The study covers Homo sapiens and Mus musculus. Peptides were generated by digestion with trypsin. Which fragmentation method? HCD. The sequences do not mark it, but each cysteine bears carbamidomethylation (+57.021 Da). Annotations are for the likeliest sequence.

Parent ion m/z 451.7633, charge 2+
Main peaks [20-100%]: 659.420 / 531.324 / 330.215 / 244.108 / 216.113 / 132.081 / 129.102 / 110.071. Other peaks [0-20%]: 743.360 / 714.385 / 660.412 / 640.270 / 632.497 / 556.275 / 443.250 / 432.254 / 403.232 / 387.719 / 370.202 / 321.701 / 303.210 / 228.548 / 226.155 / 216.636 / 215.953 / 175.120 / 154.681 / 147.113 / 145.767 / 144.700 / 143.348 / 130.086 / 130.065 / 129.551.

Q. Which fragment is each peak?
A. 129.102 y1-H2O; 531.324 y4; 659.420 y5; 216.113 a2; 330.215 y5²⁺; 244.108 b2; 321.701 y5-NH3²⁺; 432.254 y3; 147.113 y1; 130.086 y1-NH3; 443.250 parent-NH3²⁺; 370.202 b6-NH3²⁺; 303.210 y2

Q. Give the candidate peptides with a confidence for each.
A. GWKVERK
Match probability: 0.99

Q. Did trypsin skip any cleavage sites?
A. Count: 2. Location: after K3 and R6.

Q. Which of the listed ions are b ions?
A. b2.

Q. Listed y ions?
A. y1, y2, y3, y4 and y5.

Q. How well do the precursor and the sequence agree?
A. The deviation from the calculated m/z of 451.7640 is -1.5 ppm.